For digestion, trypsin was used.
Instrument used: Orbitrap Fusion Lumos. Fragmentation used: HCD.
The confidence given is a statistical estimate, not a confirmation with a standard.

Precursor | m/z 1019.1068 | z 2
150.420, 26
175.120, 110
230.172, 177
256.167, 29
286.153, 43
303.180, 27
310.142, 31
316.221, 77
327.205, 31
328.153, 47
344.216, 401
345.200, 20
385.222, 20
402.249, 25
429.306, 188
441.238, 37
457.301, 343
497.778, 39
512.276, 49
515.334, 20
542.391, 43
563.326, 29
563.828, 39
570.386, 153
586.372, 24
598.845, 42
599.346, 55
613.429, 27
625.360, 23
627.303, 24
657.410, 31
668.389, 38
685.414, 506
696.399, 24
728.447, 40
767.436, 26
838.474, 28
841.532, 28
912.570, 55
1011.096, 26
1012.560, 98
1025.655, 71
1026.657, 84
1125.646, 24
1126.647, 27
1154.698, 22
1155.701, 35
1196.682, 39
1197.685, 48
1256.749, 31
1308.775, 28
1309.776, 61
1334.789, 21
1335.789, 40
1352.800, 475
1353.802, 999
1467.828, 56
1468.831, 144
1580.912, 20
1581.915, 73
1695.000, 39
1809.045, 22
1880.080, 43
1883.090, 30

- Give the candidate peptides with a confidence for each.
  [TMT6plex]-NLIDPTEIALAAALVQR
Confidence in the match: 99%
Lower-ranked matches: -

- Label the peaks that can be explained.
  175.120 (y1) | 230.172 (whole tag) | 256.167 (internal ALA) | 286.153 (y2-NH3) | 303.180 (y2) | 310.142 (internal PTE-H2O) | 316.221 (a1) | 327.205 (internal ALAA) | 328.153 (internal PTE) | 344.216 (b1) | 385.222 (y3-NH3) | 402.249 (y3) | 429.306 (a2) | 441.238 (internal PTEI) | 457.301 (b2) | 512.276 (internal PTEIA) | 515.334 (y4) | 542.391 (a3) | 570.386 (b3) | 586.372 (y5) | 625.360 (internal PTEIAL) | 657.410 (y6) | 668.389 (b4-NH3) | 685.414 (b4) | 728.447 (y7) | 841.532 (y8) | 912.570 (y9) | 1012.560 (b7) | 1025.655 (y10) | 1026.657 (y10 M+1) | 1125.646 (b8) | 1126.647 (b8 M+1) | 1154.698 (y11) | 1196.682 (b9) | 1197.685 (b9 M+1) | 1309.776 (b10) | 1334.789 (y13-H2O) | 1352.800 (y13) | 1467.828 (y14) | 1580.912 (y15)